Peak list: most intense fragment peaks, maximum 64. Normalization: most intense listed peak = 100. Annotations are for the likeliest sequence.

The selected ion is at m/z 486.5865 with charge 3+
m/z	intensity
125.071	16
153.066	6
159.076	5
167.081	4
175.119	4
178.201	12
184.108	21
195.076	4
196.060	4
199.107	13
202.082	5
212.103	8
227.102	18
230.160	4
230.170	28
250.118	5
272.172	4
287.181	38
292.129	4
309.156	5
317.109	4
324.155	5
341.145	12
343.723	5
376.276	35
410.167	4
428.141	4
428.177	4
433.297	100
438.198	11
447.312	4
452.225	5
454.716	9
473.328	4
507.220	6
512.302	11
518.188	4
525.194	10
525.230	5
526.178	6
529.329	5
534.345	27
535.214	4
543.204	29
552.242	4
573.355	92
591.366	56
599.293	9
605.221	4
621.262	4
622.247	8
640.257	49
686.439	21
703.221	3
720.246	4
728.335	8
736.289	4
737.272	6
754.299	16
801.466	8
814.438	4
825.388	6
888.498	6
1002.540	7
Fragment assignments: 159.076 internal-GT, 184.108 a2, 195.076 b2-NH3, 199.107 internal-PE-CO, 202.082 internal-NS, 212.103 b2, 227.102 internal-PE, 230.170 whole tag, 287.181 y4-H2O^2, 292.129 b3-NH3, 309.156 b3, 317.109 internal-NSD, 324.155 internal-PPE, 341.145 internal-PEN, 343.723 y5-H2O^2, 376.276 y1, 428.177 internal-PENS, 433.297 y2, 438.198 b4, 525.230 internal-PPENS, 534.345 y3, 535.214 b5-NH3, 543.204 internal-PENSD, 552.242 b5, 573.355 y4-H2O, 591.366 y4, 621.262 b6-H2O, 622.247 b6-NH3, 640.257 internal-PPENSD, 686.439 y5-H2O, 736.289 b7-H2O, 737.272 b7-NH3, 754.299 b7, 801.466 y6-H2O, 888.498 y7-H2O, 1002.540 y8-H2O
Sequence: NPPENSDIGTGK(+229.16) (firm, 99%)
Matched intensity: 80%
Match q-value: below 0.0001
From protein: Eukaryotic translation initiation factor 5 (Eif5, P59325)
Residues: 144-155
Protein's organism: Mus musculus
Order taken from the database: N1-P2, S6-D7

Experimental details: The specimen is from Mus musculus. The sample: run type: fraction series; material: liver; genotype: Hlcs floxed; time: 24 h fasted; tmt mix: eGFP-injected control and iCre-injected Hlcs liver knockout; fraction: 14. The digesting enzyme was trypsin. Instrument: Orbitrap Fusion Lumos; fragmentation: HCD.